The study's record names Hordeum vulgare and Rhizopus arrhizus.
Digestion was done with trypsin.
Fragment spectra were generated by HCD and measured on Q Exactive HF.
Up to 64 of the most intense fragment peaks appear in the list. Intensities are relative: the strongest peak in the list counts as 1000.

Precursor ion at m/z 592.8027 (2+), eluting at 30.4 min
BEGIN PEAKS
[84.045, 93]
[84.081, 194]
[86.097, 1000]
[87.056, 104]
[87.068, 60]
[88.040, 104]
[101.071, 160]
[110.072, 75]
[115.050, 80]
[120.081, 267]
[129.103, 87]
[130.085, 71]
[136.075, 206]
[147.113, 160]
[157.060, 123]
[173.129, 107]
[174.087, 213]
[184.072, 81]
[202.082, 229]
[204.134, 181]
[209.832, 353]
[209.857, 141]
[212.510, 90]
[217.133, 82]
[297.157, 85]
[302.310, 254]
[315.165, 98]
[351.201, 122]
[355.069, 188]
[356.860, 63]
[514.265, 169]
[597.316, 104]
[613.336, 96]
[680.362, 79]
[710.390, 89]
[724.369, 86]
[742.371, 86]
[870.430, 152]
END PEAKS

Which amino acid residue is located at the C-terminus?
K, lysine.

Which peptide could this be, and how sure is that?
1) NSLQEVYFGK	99%

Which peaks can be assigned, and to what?
84.05  immonium E-H2O
84.08  immonium K-NH3
86.10  immonium L/I
87.06  a1
101.07  immonium Q
120.08  immonium F
129.10  y1-H2O
130.09  y1-NH3
136.08  immonium Y
147.11  y1
174.09  a2
184.07  b2-H2O
202.08  b2
204.13  y2
297.16  b3-H2O
315.17  b3
351.20  y3
514.27  y4
613.34  y5
724.37  y6-H2O
742.37  y6
870.43  y7

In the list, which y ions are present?
y1, y2, y3, y4, y5, y6 and y7.